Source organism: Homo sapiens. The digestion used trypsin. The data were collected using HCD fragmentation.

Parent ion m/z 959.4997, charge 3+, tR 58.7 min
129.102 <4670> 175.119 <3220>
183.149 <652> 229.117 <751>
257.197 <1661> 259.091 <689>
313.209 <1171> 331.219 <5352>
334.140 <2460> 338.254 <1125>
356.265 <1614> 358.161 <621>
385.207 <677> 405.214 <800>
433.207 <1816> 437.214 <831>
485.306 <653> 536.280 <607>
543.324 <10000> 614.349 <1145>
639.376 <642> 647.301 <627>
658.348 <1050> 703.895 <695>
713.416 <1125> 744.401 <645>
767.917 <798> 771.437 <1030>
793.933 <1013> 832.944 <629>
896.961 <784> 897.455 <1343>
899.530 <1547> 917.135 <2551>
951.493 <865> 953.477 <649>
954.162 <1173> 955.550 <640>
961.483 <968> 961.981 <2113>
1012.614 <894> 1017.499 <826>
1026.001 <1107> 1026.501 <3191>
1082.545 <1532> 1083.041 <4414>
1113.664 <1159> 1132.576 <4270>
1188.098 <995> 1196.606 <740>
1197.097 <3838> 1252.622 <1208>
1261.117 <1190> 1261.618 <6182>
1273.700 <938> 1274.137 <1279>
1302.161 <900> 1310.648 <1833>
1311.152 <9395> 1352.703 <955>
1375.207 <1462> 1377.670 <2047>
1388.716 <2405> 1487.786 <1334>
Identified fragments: {"331.22": "y2+", "129.10": "b2++", "175.12": "y1+", "961.98": "y15++ M+1", "1310.65": "y21++", "257.20": "b2+", "356.27": "b3+", "1082.55": "y17++", "897.46": "y14++ M+1", "1252.62": "y20-NH3++", "1261.12": "y20++", "313.21": "y2-H2O+", "1113.66": "y9+", "614.35": "b5+", "338.25": "b3-H2O+", "713.42": "b6+", "1026.00": "y16++", "1188.10": "y19-NH3++", "961.48": "y15++", "1017.50": "y16-NH3++", "767.92": "y12++", "896.96": "y14++", "1196.61": "y19++", "485.31": "b4+", "955.55": "b8+", "358.16": "int(VEE)"}
Matches:
- KKVEEVLEEEEEEYVVEKVLDRR: 99%
Precursor mass error: -1.5 ppm
Taxon: Homo sapiens
Measured neutral mass: 2875.477 Da
Order not fixed by the main ion series: E12-Y14, V15-D21